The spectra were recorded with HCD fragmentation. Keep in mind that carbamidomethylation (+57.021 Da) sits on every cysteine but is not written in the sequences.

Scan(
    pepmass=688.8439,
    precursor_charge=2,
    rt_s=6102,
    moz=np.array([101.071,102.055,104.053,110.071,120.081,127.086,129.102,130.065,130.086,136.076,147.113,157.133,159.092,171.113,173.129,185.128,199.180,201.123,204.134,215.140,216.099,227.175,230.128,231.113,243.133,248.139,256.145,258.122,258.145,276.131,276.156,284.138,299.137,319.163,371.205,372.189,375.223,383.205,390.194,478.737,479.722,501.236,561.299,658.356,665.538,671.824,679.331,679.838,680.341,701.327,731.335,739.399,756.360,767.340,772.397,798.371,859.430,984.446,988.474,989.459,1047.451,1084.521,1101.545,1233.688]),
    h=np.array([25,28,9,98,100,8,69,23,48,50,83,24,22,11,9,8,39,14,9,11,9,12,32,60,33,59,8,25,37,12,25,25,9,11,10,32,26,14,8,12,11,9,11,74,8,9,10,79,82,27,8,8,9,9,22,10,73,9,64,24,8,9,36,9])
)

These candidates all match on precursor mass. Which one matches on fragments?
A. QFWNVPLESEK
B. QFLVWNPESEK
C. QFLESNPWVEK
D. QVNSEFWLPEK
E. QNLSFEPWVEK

Option C: QFLESNPWVEK.

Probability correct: 0.99
Fragment annotation: a1 at 101.071 | imm E at 102.055 | imm F at 120.081 | y1-H2O at 129.102 | y1-NH3 at 130.086 | y1 at 147.113 | imm W at 159.092 | int(LE-CO) at 215.140 | int(LE) at 243.133 | a2 at 248.139 | int(PW-CO) at 256.145 | b2-H2O at 258.122 | y2-H2O at 258.145 | b2 at 276.131 | y2 at 276.156 | int(PW) at 284.138 | int(SNP) at 299.137 | b3-H2O at 371.205 | b3-NH3 at 372.189 | y3 at 375.223 | int(PWV) at 383.205 | b4-NH3 at 501.236 | y4 at 561.299 | y5 at 658.356 | p-H2O++ at 679.838 | p-NH3++ at 680.341 | b6-H2O at 701.327 | y6 at 772.397 | b7-H2O at 798.371 | y7 at 859.430 | b8-H2O at 984.446 | y8 at 988.474 | b9-NH3 at 1084.521 | b9 at 1101.545